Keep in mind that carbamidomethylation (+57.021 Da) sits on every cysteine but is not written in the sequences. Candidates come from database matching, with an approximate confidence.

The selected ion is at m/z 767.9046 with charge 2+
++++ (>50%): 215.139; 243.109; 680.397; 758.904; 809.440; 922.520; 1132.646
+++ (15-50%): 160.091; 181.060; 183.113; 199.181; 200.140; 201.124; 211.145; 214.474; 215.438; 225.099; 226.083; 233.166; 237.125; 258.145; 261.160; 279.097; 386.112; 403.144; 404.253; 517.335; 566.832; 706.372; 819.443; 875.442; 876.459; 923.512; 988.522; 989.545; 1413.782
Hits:
1. QNCPLLEYIGSLK | 99%
Molecular formula: C68H111N17O21S | Error: +5.6 ppm | Explained intensity: 56% | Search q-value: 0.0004 | Measured neutral mass: 1533.795 Da
Matched peaks:
mz,ion
404.253,y4
517.335,y5 +I
680.397,y6 +Y
809.440,y7 +E
922.520,y8 +L
1132.646,y10 +PL
566.832,y10^2
243.109,b2 +QN
403.144,b3 +C
225.099,b2-H2O
226.083,b2-NH3
386.112,b3-NH3
758.904,parent-H2O^2
183.113,internal SL-H2O
201.124,internal SL
211.145,internal PL
258.145,internal IGS

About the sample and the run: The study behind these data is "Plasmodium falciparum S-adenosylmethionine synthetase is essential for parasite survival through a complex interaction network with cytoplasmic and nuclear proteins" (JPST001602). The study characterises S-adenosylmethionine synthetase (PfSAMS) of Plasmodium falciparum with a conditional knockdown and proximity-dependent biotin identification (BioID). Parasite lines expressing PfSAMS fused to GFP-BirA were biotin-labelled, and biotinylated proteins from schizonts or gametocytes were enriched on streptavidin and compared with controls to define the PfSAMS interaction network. Conditions of this sample: organism: Plasmodium falciparum; strain: NF54; extract: streptavidin pull-down of biotinylated proteins; method: nanoLC-MS/MS Orbitrap Exploris 480 DDA positive mode. The peptides result from digestion with trypsin. For these spectra the fragmentation method was HCD.